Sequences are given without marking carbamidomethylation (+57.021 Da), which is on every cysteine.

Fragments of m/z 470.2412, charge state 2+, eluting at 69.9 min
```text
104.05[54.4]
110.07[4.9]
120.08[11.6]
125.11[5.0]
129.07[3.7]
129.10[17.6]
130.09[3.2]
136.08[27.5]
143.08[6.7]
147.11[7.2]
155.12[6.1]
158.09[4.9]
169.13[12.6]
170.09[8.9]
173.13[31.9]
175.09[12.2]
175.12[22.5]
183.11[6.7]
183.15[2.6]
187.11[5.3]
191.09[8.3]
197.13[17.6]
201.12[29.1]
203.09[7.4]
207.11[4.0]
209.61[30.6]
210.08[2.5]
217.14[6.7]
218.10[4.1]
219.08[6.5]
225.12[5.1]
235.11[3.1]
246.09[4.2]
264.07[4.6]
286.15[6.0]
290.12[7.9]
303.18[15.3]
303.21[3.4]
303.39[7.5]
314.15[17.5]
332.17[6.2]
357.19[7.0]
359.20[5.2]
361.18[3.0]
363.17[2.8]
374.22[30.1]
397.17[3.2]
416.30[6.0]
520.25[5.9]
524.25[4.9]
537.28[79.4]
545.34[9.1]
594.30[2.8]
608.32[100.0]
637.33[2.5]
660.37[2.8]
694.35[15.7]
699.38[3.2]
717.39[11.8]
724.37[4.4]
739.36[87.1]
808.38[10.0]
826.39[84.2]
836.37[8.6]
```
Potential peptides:
1. LSMAYAGAR 0.99
Error: +3.7 ppm; Measured neutral mass: 938.468 Da; Termini: one end was not made by the enzyme; Residues the ladder does not order: G7-A8
What each peak is: 104.05 immonium M, 129.07 int AG, 136.08 immonium Y, 158.09 y(1)-NH3, 173.13 a(2), 175.09 int MA-CO, 175.12 y(1), 183.11 b(2)-H2O, 191.09 int SM-CO, 201.12 b(2), 203.09 int MA, 207.11 int AY-CO, 219.08 int SM, 235.11 int AY, 286.15 y(3)-NH3, 290.12 int SMA, 303.18 y(3), 314.15 b(3)-H2O, 332.17 b(3), 357.19 y(4)-NH3, 363.17 int AYAG, 374.22 y(4), 520.25 y(5)-NH3, 537.28 y(5), 608.32 y(6), 739.36 y(7), 808.38 y(8)-H2O, 826.39 y(8)

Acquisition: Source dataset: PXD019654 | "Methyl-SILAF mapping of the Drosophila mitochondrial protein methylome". Organism of origin: Drosophila melanogaster. Digestion enzyme: trypsin. MS/MS fragmentation: HCD.